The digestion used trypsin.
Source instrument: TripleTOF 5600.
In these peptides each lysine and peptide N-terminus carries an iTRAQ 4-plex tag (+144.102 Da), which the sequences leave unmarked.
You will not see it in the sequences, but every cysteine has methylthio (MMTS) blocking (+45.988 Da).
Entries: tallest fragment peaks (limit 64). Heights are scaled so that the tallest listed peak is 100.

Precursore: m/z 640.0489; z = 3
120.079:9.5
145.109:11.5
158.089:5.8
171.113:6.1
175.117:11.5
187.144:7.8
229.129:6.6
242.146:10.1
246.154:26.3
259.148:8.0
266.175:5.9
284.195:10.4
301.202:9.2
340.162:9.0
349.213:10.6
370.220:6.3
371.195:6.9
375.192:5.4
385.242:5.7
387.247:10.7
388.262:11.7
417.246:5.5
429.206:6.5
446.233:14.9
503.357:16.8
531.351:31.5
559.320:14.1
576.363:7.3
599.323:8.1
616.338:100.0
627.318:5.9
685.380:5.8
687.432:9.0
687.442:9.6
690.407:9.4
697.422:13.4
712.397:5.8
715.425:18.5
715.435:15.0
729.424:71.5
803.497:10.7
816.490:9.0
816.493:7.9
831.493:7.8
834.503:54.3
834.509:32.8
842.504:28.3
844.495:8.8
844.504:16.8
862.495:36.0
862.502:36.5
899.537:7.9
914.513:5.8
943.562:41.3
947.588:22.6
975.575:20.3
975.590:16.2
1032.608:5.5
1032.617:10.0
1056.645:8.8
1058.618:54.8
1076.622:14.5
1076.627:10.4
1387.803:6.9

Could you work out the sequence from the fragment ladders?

The precursor at m/z 640.0489 with charge 3+ has a neutral mass of 1917.125 Da.

y series from the C-terminal end, starting value H2O + H+ (19.018):
y1 175.117: +156.099 = R
y2 246.154: +71.037 = A
y3 375.192: +129.038 = E
y4 446.233: +71.041 = A
y5 559.320: +113.087 = L/I
y6 616.338: +57.018 = G
y7 729.424: +113.086 = L/I
y8 842.504: +113.080 = L/I
y9 943.562: +101.058 = T
y10 1056.645: +113.083 = L/I
y? 1387.803: +331.158 = a stretch that the mass alone does not identify
From the final y ion to the whole peptide (MH+): 530.33 = a gap (could be K(+144.10) + N, after taking off the terminal +144.10, in either order)

Beginning at a proton (1.007), read the b ions from the N-terminus:
b1 259.148: +258.141 = N with the terminal +144.10
b2 531.351: +272.203 = K(+144.10)
b4 715.435: +184.084 = a gap (could be P + S, in either order)
b5 862.502: +147.067 = F
b6 975.590: +113.088 = L/I
b7 1076.627: +101.037 = T

Reading, N- to C-terminus: NK[184.084 Da]FLTLLGLAEAR (unresolved stretches are given as masses). Any L could be I.

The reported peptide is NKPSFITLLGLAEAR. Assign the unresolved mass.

PS accounts for the 184.084 gap (calc. 184.085).
The whole peptide comes to 1917.129 Da, against 1917.125 measured.

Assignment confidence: high
Peaks accounted for:
120.079: imm. F
145.109: intact tag
171.113: int(LG)
175.117: y(1)
229.129: y(2)-NH3
246.154: y(2)
259.148: b(1)
266.175: b(2)++
284.195: int(LLG)
349.213: b(4)-H2O++
375.192: y(3)
385.242: int(TLLG)
429.206: y(4)-NH3
446.233: y(4)
503.357: a(2)
531.351: b(2)
559.320: y(5)
599.323: y(6)-NH3
616.338: y(6)
687.432: a(4)
697.422: b(4)-H2O
712.397: y(7)-NH3
715.435: b(4)
729.424: y(7)
834.503: a(5)
842.504: y(8)
844.495: b(5)-H2O
862.502: b(5)
943.562: y(9)
947.588: a(6)
975.590: b(6)
1056.645: y(10)
1058.618: b(7)-H2O
1076.627: b(7)
1387.803: y(13)